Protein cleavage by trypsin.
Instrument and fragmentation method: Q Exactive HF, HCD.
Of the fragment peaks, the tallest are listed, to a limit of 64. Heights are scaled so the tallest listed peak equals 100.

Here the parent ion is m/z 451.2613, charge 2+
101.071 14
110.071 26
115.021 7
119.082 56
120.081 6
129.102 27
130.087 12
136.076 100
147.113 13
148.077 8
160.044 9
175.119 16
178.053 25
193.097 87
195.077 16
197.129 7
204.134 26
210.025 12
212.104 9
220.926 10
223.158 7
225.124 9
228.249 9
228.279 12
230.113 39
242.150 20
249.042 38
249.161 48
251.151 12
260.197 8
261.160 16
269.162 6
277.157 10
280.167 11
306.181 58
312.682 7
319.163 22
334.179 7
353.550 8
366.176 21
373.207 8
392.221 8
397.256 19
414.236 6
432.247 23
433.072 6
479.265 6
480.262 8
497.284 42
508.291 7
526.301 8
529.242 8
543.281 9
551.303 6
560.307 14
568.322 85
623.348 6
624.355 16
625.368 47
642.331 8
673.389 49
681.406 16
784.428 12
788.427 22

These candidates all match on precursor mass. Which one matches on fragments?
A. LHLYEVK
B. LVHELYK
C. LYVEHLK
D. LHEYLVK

C; LYVEHLK.

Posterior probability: 99%
What each peak is:
- imm(Y), 136.076
- a2+, 249.161
- y5+, 625.368
- y1-H2O+, 129.102
- imm(H), 110.071
- y6+, 788.427
- internal VEH, 366.176
- y3+, 397.256
- y1+, 147.113
- y1-NH3+, 130.087
- b2+, 277.157
- internal YVEH, 529.242
- y4+, 526.301
- y2+, 260.197
- b5+, 642.331
- y4-H2O+, 508.291
- internal VEHL, 479.265